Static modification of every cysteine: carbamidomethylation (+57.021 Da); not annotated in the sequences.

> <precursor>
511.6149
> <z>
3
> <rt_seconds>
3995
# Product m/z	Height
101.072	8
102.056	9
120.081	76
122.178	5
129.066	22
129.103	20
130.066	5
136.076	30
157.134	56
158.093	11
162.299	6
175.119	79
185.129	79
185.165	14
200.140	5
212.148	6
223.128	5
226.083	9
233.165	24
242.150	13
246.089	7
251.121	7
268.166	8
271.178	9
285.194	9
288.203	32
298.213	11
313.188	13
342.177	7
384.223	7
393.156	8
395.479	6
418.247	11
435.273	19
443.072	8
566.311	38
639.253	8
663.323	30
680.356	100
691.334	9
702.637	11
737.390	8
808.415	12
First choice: IALAGAENINMFLR
Certainty: firm, 99%
Calculated monoisotopic mass: 1531.8181 Da
Precursor mass error: +3.1 ppm
Explained intensity: 73%
From protein: Protein translocase subunit SecA (secA, A0AAE6M922)
Residues: 763-776
Neutral mass: 1531.823 Da
Stretches of unproven order: I1-A2, A4-I9
Marked peaks: 175.12 (y1) | 288.20 (y2) | 435.27 (y3) | 566.31 (y4) | 680.36 (y5) | 185.13 (b2) | 298.21 (b3) | 158.09 (y1-NH3) | 271.18 (y2-NH3) | 418.25 (y3-NH3) | 663.32 (y5-NH3) | 157.13 (a2) | 101.07 (int(AG-CO)) | 129.07 (int(AG)) | 242.15 (int(LAG)) | 246.09 (int(NM)) | 313.19 (int(ALAG)) | 342.18 (int(NIN)) | 102.06 (E immonium) | 120.08 (F immonium)

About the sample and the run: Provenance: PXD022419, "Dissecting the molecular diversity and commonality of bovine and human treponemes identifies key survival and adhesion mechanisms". Sample details: material: cell pellet. The proteins were cleaved with trypsin. Spectrometer: Q Exactive.